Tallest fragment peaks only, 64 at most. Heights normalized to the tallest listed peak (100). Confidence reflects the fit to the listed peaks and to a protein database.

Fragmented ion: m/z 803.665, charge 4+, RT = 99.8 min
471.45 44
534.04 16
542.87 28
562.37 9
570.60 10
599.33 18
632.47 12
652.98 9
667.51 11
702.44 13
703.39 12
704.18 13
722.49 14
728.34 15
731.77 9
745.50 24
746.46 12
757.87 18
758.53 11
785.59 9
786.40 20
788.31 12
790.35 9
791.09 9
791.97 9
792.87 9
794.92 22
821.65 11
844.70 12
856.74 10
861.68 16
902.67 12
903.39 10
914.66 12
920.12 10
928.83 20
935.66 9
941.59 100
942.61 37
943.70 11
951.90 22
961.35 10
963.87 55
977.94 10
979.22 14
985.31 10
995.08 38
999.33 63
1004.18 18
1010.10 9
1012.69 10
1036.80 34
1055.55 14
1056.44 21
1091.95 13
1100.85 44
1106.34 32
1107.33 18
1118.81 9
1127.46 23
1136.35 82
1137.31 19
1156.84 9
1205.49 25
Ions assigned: 471.45: y8(2+), 632.47: y5, 745.50: y6, 746.46: y6 M+1, 786.40: b6-17, 844.70: y7, 861.68: y15(2+), 941.59: y8, 942.61: y8 M+1, 963.87: y17(2+), 979.22: b17(2+), 999.33: y18(2+), 1012.69: y9, 1036.80: b18(2+), 1055.55: y19(2+), 1100.85: b19(2+), 1106.34: y20(2+), 1136.35: b20(2+), 1156.84: y21(2+), 1205.49: y22(2+)
What it could be:
1) (cam)-KQFNNNPTTIAGFHLDTDQAPVLDELKK - 0.55
2) K(cam)QFNNNPTTIAGFHLDTDQAPVLDELKK - 0.10
Too few site-determining ions to place the modification firmly.
Measured neutral mass: 3210.631 Da

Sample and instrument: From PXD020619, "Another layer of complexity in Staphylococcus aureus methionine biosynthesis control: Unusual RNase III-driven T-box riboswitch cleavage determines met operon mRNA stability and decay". Origin (species): Staphylococcus aureus subsp. aureus str. Newman. Conditions of this sample: strain: Newman; material: cells; medium: chemically defined medium without methionine; treatment: methionine addition after methionine deprivation; dose: 10 mM methionine; time: 240 min after methionine addition; method: Orbitrap Elite, label-free. Cleavage enzyme: trypsin. Fragmented by CID. Fragment masses are of low resolution, good to about 0.5 m/z.